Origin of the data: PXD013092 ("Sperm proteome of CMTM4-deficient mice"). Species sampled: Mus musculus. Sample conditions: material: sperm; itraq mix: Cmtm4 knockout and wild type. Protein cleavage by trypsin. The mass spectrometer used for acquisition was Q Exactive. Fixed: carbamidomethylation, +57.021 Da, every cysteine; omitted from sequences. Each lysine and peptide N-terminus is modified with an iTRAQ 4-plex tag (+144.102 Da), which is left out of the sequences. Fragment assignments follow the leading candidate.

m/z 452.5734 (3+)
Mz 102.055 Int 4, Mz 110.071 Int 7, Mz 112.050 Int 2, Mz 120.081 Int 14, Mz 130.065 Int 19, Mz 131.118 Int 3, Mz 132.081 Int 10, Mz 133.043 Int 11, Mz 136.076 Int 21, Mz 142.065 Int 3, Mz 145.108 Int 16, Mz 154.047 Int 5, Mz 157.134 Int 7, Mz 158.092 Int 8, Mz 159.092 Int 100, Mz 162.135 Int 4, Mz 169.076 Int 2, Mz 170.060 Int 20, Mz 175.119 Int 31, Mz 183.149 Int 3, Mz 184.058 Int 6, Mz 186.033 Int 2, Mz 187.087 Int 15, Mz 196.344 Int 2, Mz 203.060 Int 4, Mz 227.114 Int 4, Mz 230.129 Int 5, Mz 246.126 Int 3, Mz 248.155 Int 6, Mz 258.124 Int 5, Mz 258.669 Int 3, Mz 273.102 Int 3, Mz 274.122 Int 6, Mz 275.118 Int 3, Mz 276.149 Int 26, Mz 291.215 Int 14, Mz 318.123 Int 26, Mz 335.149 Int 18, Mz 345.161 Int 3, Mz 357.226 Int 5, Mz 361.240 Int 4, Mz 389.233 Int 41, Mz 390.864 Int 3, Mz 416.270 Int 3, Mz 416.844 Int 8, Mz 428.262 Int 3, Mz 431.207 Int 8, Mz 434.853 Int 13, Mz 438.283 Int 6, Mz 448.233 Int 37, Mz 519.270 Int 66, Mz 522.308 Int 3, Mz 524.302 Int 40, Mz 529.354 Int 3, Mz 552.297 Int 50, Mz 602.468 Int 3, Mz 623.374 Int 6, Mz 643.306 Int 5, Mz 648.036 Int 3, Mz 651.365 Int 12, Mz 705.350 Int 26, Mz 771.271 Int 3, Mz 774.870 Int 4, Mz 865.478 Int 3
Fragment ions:
Imm-W 159.092
y4+ 519.270
b3+ 552.297
b2+ 389.233
a3+ 524.302
y3+ 448.233
y1+ 175.119
y5+ 705.350
y2-NH3+ 318.123
b1+ 276.149
Imm-Y 136.076
y2+ 335.149
whole tag 145.108
b4+ 651.365
Imm-C(cam) 133.043
y3-NH3+ 431.207
y1-NH3+ 158.092
a1+ 248.155
a4+ 623.374
internal LC 274.122
internal WA 258.124
internal WA-CO 230.129
a2+ 361.240
internal ALC 345.161
internal LC-CO 246.126
Possible sequences:
- MLYVWALCR | 0.99
Modifications: only the fixed ones
Error: -2.1 ppm
Share of listed intensity explained: 72%
Bond coverage: 8 of 8
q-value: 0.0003
From protein: Mitochondrial import inner membrane translocase subunit TIM44 (Timm44, O35857)
Protein's organism: Mus musculus
Measured neutral mass: 1354.698 Da